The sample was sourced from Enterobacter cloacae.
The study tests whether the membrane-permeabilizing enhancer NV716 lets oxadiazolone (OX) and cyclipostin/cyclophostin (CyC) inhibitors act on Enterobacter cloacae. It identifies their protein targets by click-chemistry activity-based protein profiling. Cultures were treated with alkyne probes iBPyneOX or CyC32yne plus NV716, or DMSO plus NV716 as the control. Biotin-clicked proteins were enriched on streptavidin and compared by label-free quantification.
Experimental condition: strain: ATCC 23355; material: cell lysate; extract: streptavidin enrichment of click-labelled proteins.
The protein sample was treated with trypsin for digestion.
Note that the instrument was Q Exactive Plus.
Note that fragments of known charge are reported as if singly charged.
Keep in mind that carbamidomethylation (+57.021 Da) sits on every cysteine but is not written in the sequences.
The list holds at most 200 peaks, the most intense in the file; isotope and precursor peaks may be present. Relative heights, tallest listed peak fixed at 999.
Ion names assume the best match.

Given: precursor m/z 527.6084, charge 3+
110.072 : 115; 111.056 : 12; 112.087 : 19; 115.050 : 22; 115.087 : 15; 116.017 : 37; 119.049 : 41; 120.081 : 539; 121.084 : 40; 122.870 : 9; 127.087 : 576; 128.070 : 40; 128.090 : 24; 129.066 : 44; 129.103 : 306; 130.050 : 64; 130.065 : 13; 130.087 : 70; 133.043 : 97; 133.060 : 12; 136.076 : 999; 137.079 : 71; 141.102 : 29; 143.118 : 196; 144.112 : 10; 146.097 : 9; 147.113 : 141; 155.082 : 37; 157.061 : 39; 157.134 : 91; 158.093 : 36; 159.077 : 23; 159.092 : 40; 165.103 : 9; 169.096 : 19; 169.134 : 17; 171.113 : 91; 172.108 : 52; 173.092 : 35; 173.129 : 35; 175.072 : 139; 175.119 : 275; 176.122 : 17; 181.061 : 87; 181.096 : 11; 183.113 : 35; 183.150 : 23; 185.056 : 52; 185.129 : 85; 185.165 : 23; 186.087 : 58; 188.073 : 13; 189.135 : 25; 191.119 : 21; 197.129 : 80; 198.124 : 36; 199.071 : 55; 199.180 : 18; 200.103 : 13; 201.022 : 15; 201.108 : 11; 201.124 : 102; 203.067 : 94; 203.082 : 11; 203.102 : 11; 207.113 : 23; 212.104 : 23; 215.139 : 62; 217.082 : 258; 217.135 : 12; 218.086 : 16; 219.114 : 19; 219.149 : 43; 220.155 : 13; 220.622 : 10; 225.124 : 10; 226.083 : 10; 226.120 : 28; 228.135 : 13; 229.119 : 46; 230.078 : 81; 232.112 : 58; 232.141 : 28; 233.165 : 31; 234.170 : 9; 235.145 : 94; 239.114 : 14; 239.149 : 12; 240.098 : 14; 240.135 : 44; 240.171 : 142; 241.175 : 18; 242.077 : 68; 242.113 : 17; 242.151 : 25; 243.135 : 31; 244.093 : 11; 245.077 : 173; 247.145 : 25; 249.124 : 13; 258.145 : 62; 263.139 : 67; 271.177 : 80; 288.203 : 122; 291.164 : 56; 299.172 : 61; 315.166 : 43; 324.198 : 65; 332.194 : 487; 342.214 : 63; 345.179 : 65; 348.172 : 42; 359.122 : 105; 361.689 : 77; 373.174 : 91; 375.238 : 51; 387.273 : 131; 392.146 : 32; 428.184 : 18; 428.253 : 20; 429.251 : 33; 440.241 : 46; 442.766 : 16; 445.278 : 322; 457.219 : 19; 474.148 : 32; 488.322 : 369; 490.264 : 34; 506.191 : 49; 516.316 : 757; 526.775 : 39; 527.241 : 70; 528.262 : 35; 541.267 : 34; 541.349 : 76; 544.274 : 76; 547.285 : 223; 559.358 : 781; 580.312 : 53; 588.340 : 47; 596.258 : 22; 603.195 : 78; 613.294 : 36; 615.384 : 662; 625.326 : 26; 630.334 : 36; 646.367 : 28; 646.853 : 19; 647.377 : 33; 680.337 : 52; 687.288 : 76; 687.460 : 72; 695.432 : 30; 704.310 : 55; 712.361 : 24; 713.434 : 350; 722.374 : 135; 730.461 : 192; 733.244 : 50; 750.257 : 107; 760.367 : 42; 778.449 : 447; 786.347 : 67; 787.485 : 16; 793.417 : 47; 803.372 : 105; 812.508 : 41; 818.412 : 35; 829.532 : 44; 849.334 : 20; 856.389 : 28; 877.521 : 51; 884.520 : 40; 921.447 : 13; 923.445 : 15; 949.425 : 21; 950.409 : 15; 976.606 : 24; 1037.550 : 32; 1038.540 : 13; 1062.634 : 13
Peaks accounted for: 147.113 is y1, 332.194 is y3, 445.278 is y4, 516.316 is y5, 615.384 is y6, 778.449 is y7, 877.521 is y8, 1037.550 is y9, 203.067 is b2, 373.174 is b4, 544.274 is b5, 704.310 is b6, 803.372 is b7, 129.103 is y1-18, 130.087 is y1-17, 258.145 is y2-17, 315.166 is y3-17, 428.253 is y4-17, 185.056 is b2-18, 242.077 is b3-18, 786.347 is b7-17, 175.072 is a2, 345.179 is a4, 242.151 is int. AIG, 299.172 is int. IGQ, 342.214 is int. GIK[Carbamyl], 133.043 is imm. C(cam), 136.076 is imm. Y, 137.079 is imm. Y M+1
ID: DSGIK[Carbamyl]CVYVAIGQK
Match probability: 90%
Other possibilities: none
Modifications: carbamylation on K5
Formula: C68H113N19O22S
Calculated monoisotopic mass: 1579.8028 Da
Intensity explained: 37%
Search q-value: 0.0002
Neutral mass: 1579.803 Da
Order not fixed by the main ion series: D1-S2, G3-I4, G12-Q13